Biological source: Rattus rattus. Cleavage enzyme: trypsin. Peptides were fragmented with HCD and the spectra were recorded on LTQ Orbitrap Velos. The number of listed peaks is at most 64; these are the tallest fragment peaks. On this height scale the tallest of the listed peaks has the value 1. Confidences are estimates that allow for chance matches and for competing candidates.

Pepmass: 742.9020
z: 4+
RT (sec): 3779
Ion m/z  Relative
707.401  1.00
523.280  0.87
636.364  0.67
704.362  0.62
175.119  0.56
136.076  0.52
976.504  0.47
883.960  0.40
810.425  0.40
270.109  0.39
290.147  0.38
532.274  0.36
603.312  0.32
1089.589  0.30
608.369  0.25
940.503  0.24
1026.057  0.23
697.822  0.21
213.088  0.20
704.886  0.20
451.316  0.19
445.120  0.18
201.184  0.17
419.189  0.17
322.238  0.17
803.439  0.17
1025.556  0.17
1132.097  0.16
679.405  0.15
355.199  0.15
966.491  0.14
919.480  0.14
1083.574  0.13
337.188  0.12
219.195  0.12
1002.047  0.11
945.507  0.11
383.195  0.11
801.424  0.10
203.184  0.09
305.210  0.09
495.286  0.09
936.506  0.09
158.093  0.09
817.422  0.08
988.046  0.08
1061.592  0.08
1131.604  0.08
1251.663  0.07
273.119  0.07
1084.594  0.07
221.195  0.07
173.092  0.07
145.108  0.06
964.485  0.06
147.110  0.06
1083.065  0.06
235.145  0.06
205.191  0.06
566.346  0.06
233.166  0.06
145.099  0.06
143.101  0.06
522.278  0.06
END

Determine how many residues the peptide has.
23 amino acid residues.

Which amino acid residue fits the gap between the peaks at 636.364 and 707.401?
A difference of 71.037 is observed; it matches alanine (A), residue mass 71.037.

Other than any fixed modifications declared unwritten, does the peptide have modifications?
Yes, record an iTRAQ 8-plex tag on the N-terminus and dioxidation on W1.

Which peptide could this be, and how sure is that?
1. (itraq8)-W(diox)LAPDGLIFPDRATLYVTAIEDR, 90%

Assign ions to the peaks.
136.076 -> Y immonium; 145.099 -> int AT-CO; 158.093 -> y1-NH3; 173.092 -> int AT; 175.119 -> y1; 213.088 -> int PD; 270.109 -> int PDG; 273.119 -> y2-NH3; 290.147 -> y2; 305.210 -> whole tag; 383.195 -> int PDGL; 419.189 -> y3; 495.286 -> a1; 523.280 -> b1; 532.274 -> y4; 603.312 -> y5; 608.369 -> a2; 636.364 -> b2; 679.405 -> a3; 704.362 -> y6; 707.401 -> b3; 801.424 -> y14-H2O++; 803.439 -> y7; 810.425 -> y14++; 883.960 -> y15++; 919.480 -> b5; 936.506 -> b14-H2O++; 940.503 -> y16++; 945.507 -> b14++; 966.491 -> y8; 976.504 -> b6; 988.046 -> y17-H2O++; 1002.047 -> b15++; 1025.556 -> y18++; 1026.057 -> y18++ M+1; 1061.592 -> a7; 1083.065 -> y19++; 1083.574 -> b16++; 1089.589 -> b7; 1131.604 -> y20++; 1132.097 -> y20++ M+1; 1251.663 -> y11

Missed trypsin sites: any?
No cut occurred after R12, so the count is 1.

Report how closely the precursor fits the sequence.
Calc. m/z 742.8985, error +4.7 ppm.

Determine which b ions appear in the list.
b1, b2, b3, b5, b6, b7, b14, b15 and b16.